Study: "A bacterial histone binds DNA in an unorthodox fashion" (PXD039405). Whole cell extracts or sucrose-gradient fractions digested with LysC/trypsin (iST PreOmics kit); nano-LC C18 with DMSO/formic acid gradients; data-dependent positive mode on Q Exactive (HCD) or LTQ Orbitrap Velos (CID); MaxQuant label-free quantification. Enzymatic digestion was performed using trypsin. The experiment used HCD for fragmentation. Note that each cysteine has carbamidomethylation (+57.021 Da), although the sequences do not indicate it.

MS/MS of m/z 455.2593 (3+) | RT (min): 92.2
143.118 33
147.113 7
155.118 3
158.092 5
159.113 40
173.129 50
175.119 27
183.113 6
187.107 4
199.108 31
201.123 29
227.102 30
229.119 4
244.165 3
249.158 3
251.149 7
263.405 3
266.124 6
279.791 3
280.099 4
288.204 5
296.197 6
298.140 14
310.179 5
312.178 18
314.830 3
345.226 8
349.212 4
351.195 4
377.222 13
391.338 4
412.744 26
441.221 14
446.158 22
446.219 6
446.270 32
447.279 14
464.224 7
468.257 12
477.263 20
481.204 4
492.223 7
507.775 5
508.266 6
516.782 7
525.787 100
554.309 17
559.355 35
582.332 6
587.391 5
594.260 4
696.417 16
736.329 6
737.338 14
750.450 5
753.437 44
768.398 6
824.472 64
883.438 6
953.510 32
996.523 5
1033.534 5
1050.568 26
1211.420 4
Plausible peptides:
1) LSLPEAGHLTGLR [almost certain, 99%]
Precursor mass error: -4.3 ppm
Backbone bonds with an ion: 11 of 12
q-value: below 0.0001
Protein: Alpha/beta hydrolase (B9G79_16330, A0A1Z3NC16)
Organism: Bdellovibrio bacteriovorus
Observed mass: 1362.756 Da
Order not fixed by the main ion series: L1-S2
Identified fragments:
- 175.119: y1
- 288.204: y2
- 345.226: y3
- 446.270: y4
- 559.355: y5
- 696.417: y6
- 753.437: y7
- 377.222: y7(2+)
- 824.472: y8
- 412.744: y8(2+)
- 953.510: y9
- 477.263: y9(2+)
- 1050.568: y10
- 525.787: y10(2+)
- 582.332: y11(2+)
- 201.123: b2
- 158.092: y1-NH3
- 468.257: y9-H2O(2+)
- 1033.534: y10-NH3
- 516.782: y10-H2O(2+)
- 183.113: b2-H2O
- 296.197: b3-H2O
- 173.129: a2
- 199.108: internal-PE-CO
- 227.102: internal-PE
- 251.149: internal-HL
- 266.124: internal-AGH
- 298.140: internal-PEA
- 492.223: internal-PEAGH